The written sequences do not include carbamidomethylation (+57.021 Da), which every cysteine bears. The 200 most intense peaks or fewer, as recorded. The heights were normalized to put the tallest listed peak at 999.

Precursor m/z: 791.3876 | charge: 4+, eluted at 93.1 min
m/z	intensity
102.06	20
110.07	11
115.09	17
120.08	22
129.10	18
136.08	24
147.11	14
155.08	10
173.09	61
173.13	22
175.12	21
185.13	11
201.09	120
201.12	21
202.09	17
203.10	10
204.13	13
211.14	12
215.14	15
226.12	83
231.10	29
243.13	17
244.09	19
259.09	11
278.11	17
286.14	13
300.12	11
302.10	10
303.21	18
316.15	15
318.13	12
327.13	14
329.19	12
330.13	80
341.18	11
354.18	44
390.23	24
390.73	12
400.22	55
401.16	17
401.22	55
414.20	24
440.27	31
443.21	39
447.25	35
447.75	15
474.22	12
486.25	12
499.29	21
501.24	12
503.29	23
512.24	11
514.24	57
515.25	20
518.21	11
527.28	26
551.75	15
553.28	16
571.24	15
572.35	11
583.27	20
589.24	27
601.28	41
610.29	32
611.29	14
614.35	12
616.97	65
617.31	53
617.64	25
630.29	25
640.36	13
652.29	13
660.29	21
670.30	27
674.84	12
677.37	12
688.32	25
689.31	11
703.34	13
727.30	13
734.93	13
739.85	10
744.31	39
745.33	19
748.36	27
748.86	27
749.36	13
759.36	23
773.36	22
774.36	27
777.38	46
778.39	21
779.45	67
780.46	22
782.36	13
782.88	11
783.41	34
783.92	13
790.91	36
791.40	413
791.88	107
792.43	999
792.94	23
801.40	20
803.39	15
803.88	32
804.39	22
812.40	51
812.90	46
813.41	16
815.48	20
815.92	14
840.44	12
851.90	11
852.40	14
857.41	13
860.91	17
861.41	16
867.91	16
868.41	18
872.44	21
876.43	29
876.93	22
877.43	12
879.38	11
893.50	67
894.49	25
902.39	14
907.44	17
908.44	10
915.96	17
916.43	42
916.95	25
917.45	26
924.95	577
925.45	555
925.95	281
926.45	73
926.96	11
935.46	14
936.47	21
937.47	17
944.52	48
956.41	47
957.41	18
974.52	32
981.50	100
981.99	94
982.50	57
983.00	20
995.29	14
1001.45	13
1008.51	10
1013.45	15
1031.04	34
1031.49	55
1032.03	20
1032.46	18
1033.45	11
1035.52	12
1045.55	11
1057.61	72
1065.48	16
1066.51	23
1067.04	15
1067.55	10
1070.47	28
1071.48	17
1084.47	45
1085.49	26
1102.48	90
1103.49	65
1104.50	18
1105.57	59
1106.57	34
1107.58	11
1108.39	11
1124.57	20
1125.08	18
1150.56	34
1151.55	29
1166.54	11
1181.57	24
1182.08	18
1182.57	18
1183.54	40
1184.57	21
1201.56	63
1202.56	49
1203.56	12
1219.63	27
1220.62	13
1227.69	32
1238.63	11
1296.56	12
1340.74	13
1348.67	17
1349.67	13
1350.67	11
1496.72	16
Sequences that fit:
  AEELASSLDDAVIPQQFENPDNPEIHRK, probability 99%
Precursor mass error: -1.7 ppm
Matched intensity: 55%
Backbone bonds with an ion: 23 of 27
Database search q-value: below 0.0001
Stretches of unproven order: A1-E2, D10-A11, P23-I25
Interpreted peaks: [(102.06, "imm E"), (110.07, "imm H"), (120.08, "imm F"), (129.10, "y1-H2O"), (147.11, "y1"), (173.09, "a2"), (173.13, "int. SL-CO"), (185.13, "int. LA"), (201.09, "b2"), (201.12, "int. SL"), (202.09, "b2 iso1"), (211.14, "int. IP"), (215.14, "int. EL-CO"), (226.12, "int. PQ"), (231.10, "int. EE-CO"), (243.13, "int. EL"), (244.09, "int. EN"), (259.09, "int. EE"), (286.14, "int. DAV"), (302.10, "int. DDA"), (303.21, "y2"), (327.13, "int. NPD"), (330.13, "b3"), (354.18, "int. PQQ"), (390.23, "y6++"), (390.73, "y6++ iso1"), (401.16, "int. DDAV"), (440.27, "y3"), (443.21, "b4"), (447.25, "y7++"), (447.75, "y7++ iso1"), (486.25, "a5"), (514.24, "b5"), (515.25, "b5 iso1"), (553.28, "y9++"), (583.27, "b6-H2O"), (601.28, "b6"), (616.97, "y15+++"), (617.31, "y15+++ iso1"), (617.64, "y15+++ iso2"), (630.29, "int. PQQFE"), (670.30, "b7-H2O"), (674.84, "y11++"), (688.32, "b7"), (739.85, "y12-NH3++"), (748.36, "y12++"), (748.86, "y12++ iso1"), (749.36, "y12++ iso2"), (779.45, "y6"), (780.46, "y6 iso1"), (801.40, "b8"), (803.39, "y13-H2O++"), (803.88, "y13-NH3++"), (804.39, "y13-NH3++ iso1"), (812.40, "y13++"), (812.90, "y13++ iso1"), (813.41, "y13++ iso2"), (867.91, "y14-NH3++"), (868.41, "y14-NH3++ iso1"), (876.43, "y14++"), (876.93, "y14++ iso1"), (877.43, "y14++ iso2"), (893.50, "y7"), (894.49, "y7 iso1"), (907.44, "y24+++"), (915.96, "y15-H2O++"), (916.43, "b9"), (924.95, "y15++"), (925.45, "y15++ iso1"), (925.95, "y15++ iso2"), (926.45, "y15++ iso3"), (981.50, "y16++"), (981.99, "y16++ iso1"), (982.50, "y16++ iso2"), (983.00, "y16++ iso3"), (1008.51, "y8"), (1013.45, "b10-H2O"), (1031.04, "y17++"), (1084.47, "b11-H2O"), (1102.48, "b11"), (1103.49, "b11 iso1"), (1104.50, "b11 iso2"), (1105.57, "y9"), (1106.57, "y9 iso1"), (1107.58, "y9 iso2"), (1181.57, "y20++"), (1182.08, "y20++ iso1"), (1183.54, "b12-H2O"), (1201.56, "b12"), (1202.56, "b12 iso1"), (1203.56, "b12 iso2"), (1219.63, "y10"), (1220.62, "y10 iso1"), (1348.67, "y11"), (1349.67, "y11 iso1"), (1350.67, "y11 iso2")]

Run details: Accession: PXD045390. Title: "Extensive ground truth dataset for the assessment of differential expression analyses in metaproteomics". The peptides result from digestion with trypsin. The instrument was Orbitrap Exploris 480, and the fragmentation method was HCD.